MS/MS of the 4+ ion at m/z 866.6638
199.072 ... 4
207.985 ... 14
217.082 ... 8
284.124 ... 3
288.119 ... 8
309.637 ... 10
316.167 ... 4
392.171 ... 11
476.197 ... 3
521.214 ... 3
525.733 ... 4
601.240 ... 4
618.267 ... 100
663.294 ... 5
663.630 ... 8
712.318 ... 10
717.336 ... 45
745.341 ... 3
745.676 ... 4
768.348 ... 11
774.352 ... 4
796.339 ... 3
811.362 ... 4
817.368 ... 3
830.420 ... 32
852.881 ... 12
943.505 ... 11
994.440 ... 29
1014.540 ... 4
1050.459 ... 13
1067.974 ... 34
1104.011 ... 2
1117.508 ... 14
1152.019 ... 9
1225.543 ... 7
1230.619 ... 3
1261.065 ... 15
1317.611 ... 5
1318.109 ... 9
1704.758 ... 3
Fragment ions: 392.171 y(3), 521.214 y(4), 618.267 y(5), 309.637 y(5)++, 717.336 y(6), 830.420 y(7), 943.505 y(8), 1014.540 y(9), 1230.619 y(11), 476.197 b(8)++, 1050.459 b(9), 525.733 b(9)++, 796.339 b(13)++, 1704.758 b(14), 852.881 b(14)++, 994.440 b(17)++, 663.294 b(17)+++, 1067.974 b(18)++, 712.318 b(18)+++, 1117.508 b(19)++, 745.341 b(19)+++, 774.352 b(20)+++, 1225.543 b(21)++, 817.368 b(21)+++, 1261.065 b(22)++, 1317.611 b(23)++, 601.240 y(5)-NH3, 1152.019 b(20)-H2O++, 199.072 internal-SE-H2O, 217.082 internal-SE, 284.124 internal-PGE, 288.119 internal-SEA, 663.630 b(17)+++ M+1, 745.676 b(19)+++ M+1, 1318.109 b(23)++ M+1
Proposed sequence: C(+39.99)AHPHHEVVPFHC(+57.02)LPGEFVSEALLVPEGC(+57.02)R - leaning, 65%
Observed mass: 3462.626 Da

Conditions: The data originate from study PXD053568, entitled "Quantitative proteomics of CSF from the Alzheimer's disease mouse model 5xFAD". The specimen is from Mus musculus. The study tests how amyloid pathology in the 5xFAD Alzheimer's disease mouse model changes the cerebrospinal fluid proteome, using an improved CSF collection method. CSF from 7-month-old 5xFAD mice and wild-type littermates (n = 5 each) was analysed by label-free LC-MS/MS with both data-dependent and data-independent acquisition. 5 µL CSF digested with LysC/trypsin in ammonium bicarbonate with deoxycholate, reduced and alkylated, STAGE-tip C18 desalting; EASY-nLC 1000, 120 min gradient, Q Exactive HF, DDA and DIA; label-free quantification. Conditions of this sample: material: cerebrospinal fluid. The proteins had been digested by trypsin. Recorded with HCD fragmentation (instrument: Q Exactive HF).